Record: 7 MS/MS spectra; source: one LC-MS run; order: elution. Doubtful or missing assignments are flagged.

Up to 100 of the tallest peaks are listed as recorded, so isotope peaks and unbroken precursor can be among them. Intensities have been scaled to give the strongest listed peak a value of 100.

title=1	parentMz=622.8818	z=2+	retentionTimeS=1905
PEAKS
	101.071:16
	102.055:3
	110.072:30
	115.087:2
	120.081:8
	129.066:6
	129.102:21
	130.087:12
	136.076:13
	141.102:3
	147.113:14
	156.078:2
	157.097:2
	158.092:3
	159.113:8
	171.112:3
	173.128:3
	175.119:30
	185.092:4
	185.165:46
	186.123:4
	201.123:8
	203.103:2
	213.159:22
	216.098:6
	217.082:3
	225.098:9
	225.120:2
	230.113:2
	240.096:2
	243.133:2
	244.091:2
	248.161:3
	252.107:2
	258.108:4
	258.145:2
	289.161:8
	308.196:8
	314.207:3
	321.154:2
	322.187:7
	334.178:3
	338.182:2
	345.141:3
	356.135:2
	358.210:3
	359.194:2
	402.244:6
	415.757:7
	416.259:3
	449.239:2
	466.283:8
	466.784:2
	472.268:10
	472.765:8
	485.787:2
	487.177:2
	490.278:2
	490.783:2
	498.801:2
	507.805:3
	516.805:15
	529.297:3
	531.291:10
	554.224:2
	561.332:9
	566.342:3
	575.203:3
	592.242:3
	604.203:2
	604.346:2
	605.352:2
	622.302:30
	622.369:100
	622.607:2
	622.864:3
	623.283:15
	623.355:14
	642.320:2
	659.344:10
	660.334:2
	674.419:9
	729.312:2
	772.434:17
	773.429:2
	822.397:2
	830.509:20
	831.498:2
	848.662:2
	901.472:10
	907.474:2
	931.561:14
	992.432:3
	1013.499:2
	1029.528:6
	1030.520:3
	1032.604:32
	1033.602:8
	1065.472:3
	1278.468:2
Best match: LVTTGVLK[+57.0215]QTK
Certainty: likely
Neutral mass: 1243.749 Da
Identified fragments: 101.071 Q immonium, 129.102 y1-H2O, 130.087 y1-NH3, 147.113 y1, 185.165 a2, 213.159 b2, 248.161 y2, 258.145 int TGV, 314.207 b3, 358.210 y3-H2O, 359.194 y3-NH3, 415.757 y7^2, 416.259 y7^2 isotope, 466.283 y8^2, 466.784 y8^2 isotope, 507.805 y9-H2O^2, 516.805 y9^2, 561.332 y4, 566.342 y10^2, 674.419 y5, 830.509 y7, 931.561 y8, 1032.604 y9, 1033.602 y9 isotope

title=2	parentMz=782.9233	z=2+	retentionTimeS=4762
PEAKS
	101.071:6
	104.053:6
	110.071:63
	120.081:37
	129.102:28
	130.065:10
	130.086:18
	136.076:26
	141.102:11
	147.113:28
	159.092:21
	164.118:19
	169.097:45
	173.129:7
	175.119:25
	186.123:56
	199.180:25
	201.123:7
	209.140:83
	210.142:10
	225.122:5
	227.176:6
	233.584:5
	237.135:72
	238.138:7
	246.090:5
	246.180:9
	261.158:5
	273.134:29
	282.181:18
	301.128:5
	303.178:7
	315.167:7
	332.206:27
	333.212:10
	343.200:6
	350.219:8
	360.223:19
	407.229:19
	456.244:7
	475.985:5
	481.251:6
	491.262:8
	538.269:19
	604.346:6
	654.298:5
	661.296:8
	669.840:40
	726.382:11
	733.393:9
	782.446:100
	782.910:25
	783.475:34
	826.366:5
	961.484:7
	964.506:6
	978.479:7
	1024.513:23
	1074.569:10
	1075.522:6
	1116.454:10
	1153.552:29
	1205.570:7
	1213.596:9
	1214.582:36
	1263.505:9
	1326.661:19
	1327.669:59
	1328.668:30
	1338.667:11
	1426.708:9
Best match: LLK[+57.0215]EYQELMNVK
Certainty: likely
Neutral mass: 1563.832 Da
Identified fragments: 101.071 Q immonium, 104.053 M immonium, 129.102 y1-H2O, 130.086 y1-NH3, 136.076 Y immonium, 147.113 y1, 199.180 a2, 227.176 b2, 246.180 y2, 343.200 y3-NH3, 360.223 y3, 481.251 b7^2, 491.262 y4, 604.346 y5, 669.840 y10^2, 726.382 y11^2, 733.393 y6, 961.484 b7, 1024.513 y8, 1074.569 b8, 1153.552 y9, 1338.667 y10

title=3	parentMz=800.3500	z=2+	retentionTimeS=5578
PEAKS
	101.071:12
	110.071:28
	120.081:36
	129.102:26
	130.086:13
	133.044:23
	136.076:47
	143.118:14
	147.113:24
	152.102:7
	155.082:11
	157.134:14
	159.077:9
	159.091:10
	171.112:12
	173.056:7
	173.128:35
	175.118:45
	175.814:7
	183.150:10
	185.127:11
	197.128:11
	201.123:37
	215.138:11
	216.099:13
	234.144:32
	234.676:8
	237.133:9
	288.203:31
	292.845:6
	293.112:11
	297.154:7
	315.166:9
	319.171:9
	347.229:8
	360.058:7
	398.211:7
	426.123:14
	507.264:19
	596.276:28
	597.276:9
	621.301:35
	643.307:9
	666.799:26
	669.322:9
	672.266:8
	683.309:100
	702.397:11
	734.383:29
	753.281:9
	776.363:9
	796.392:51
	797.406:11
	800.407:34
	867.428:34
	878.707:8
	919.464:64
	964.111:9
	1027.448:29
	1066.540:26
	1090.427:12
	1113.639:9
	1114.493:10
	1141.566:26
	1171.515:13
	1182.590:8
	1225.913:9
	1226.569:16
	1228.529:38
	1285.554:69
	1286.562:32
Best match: N[+0.9840]GSNC[+57.0215]FGQLNC[+57.0215]LSK
Certainty: very likely
Theoretical neutral mass: 1598.6817 Da
Taxon: Homo sapiens
Neutral mass: 1598.685 Da
Stretches of unproven order: N1-G2, S3-N4, G7-Q8
Identified fragments: 101.071 Q immonium, 120.081 F immonium, 129.102 y1-H2O, 130.086 y1-NH3, 133.044 C(cam) immonium, 147.113 y1, 173.056 b2, 234.144 y2, 347.229 y3, 507.264 y4, 621.301 y5, 734.383 y6, 919.464 y8, 1066.540 y9, 1226.569 y10

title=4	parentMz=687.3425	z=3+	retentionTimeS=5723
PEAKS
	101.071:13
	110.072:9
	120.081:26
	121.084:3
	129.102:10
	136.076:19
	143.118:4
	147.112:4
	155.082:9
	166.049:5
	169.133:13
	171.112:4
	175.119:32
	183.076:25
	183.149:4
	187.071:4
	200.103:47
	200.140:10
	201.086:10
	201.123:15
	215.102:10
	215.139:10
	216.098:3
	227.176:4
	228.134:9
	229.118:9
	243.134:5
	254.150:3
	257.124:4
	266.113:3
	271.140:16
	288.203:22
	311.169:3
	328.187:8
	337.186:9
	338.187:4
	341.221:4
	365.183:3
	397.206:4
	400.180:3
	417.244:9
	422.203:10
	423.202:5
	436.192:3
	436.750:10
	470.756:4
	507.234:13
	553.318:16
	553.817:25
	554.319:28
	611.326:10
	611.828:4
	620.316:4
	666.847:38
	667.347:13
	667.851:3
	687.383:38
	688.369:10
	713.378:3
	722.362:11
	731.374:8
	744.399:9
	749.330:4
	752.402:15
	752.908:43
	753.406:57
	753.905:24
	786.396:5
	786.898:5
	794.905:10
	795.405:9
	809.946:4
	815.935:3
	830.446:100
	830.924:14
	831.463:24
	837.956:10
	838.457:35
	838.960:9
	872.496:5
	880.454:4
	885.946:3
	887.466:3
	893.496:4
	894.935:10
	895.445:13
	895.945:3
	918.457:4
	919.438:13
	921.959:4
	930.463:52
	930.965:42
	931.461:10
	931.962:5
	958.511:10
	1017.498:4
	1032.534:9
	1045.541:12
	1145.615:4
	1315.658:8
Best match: AQAEAQQPTFDALRDELR as its M+1 isotope
Certainty: very likely
Runners-up: AQAEAQQ[+0.9840]PTFDALRDELR (long shot)
The extra dalton could be deamidation or an isotope peak.
Theoretical neutral mass: 2058.0130 Da
Taxon: Homo sapiens
Neutral mass: 2059.006 Da (M+1 peak)
Stretches of unproven order: A1-Q2, P8-D11, A12-D15
Identified fragments under the best match: 101.071 Q immonium, 120.081 F immonium, 121.084 F immonium isotope, 175.119 y1, 183.076 b2-NH3, 200.103 b2, 271.140 b3, 288.203 y2, 400.180 b4, 417.244 y3, 436.750 y7^2, 666.847 y11^2, 667.347 y11^2 isotope, 667.851 y11^2 2nd isotope, 722.362 y12-NH3^2, 786.396 y13-NH3^2, 786.898 y13-NH3^2 isotope, 794.905 y13^2, 795.405 y13^2 isotope, 872.496 y7, 885.946 y15-H2O^2, 894.935 y15^2, 895.445 y15^2 isotope, 895.945 y15^2 2nd isotope, 921.959 y16-NH3^2, 930.463 y16^2, 930.965 y16^2 isotope, 931.461 y16^2 2nd isotope, 931.962 y16^2 3rd isotope, 1315.658 y11-NH3

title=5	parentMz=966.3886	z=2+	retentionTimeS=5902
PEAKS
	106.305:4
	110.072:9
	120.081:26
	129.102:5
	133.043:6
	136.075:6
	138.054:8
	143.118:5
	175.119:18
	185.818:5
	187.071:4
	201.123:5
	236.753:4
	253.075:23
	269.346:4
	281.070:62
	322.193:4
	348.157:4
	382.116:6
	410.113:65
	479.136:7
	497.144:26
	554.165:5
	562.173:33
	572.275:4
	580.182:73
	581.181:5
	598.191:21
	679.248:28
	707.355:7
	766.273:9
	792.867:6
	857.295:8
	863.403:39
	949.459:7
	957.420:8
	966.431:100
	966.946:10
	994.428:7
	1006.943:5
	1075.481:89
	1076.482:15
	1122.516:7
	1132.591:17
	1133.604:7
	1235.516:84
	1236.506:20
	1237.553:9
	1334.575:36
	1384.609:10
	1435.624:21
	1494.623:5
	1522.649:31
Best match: C[+39.9949]HESTVC[+57.0215]PDYQSYFR
Certainty: likely
Neutral mass: 1930.763 Da
Identified fragments: 110.072 H immonium, 120.081 F immonium, 133.043 C(cam) immonium, 136.075 Y immonium, 175.119 y1, 201.123 int TV, 253.075 a2, 281.070 b2, 382.116 a3, 410.113 b3, 479.136 b4-H2O, 497.144 b4, 572.275 y4, 580.182 b5-H2O, 581.181 b5-H2O isotope, 598.191 b5, 679.248 b6-H2O, 857.295 b7, 863.403 y6, 1075.481 y8, 1076.482 y8 isotope, 1235.516 y9, 1334.575 y10, 1435.624 y11, 1522.649 y12

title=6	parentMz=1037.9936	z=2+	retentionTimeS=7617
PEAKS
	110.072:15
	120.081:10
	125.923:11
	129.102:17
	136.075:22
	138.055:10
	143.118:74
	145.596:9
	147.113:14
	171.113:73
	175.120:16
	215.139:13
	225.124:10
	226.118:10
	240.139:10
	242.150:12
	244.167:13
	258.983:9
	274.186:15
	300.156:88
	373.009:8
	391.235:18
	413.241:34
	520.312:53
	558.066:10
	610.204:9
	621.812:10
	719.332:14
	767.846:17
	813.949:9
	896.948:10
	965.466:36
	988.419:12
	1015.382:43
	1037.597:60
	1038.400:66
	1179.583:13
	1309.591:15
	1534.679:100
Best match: GLELQPQDNN[+0.9840]GLC[+57.0215]DPYIK
Certainty: very likely
Theoretical neutral mass: 2073.9677 Da
Taxon: Homo sapiens
Neutral mass: 2073.973 Da
Stretches of unproven order: G1-L2, P6-Q7, D8-N10, G11-D14, P15-I17
Identified fragments: 129.102 y1-H2O, 136.075 Y immonium, 143.118 a2, 147.113 y1, 171.113 b2, 226.118 int QP, 242.150 int LQ, 300.156 b3, 413.241 b4, 520.312 y4, 767.846 y13^2, 965.466 y8, 1309.591 y11, 1534.679 y13

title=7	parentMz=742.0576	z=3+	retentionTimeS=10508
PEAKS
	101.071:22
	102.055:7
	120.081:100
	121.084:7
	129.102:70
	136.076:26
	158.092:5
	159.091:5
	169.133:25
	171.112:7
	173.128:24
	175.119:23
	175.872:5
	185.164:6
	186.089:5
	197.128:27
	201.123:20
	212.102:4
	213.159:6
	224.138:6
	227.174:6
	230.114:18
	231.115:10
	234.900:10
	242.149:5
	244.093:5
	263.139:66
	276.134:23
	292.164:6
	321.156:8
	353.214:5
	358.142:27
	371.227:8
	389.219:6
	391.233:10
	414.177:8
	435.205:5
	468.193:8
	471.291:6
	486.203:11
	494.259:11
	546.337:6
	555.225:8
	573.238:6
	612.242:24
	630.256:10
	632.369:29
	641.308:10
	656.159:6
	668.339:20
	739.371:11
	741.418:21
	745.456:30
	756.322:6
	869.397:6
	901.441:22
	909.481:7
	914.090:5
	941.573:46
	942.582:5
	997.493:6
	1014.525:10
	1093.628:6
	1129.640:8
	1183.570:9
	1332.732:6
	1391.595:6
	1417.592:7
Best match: GAFLYEPC[+57.0215]GVSTPVLSTGVLR as its M+1 isotope
Certainty: very likely
Theoretical neutral mass: 2222.1405 Da
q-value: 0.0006
Taxon: Homo sapiens
Neutral mass: 2223.151 Da (M+1 peak)
Stretches of unproven order: G1-F3, Y5-V10, S11-T12, P13-V14, S16-L20
Identified fragments: 101.071 a2, 102.055 E immonium, 120.081 F immonium, 121.084 F immonium isotope, 136.076 Y immonium, 158.092 y1-NH3, 175.119 y1, 276.134 b3, 371.227 int TGVL, 389.219 b4, 414.177 int PC[+57.0215]GV, 471.291 y9^2, 632.369 y6, 745.456 y7, 941.573 y9, 942.582 y9 isotope, 1129.640 y11

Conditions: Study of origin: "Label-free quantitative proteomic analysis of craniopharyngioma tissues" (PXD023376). The sample is from Homo sapiens. Conditions of this sample: material: tumor tissue; clinical group: adamantinomatous craniopharyngioma. The proteins underwent trypsin digestion. Fragmentation by HCD; spectra measured on Q Exactive Plus.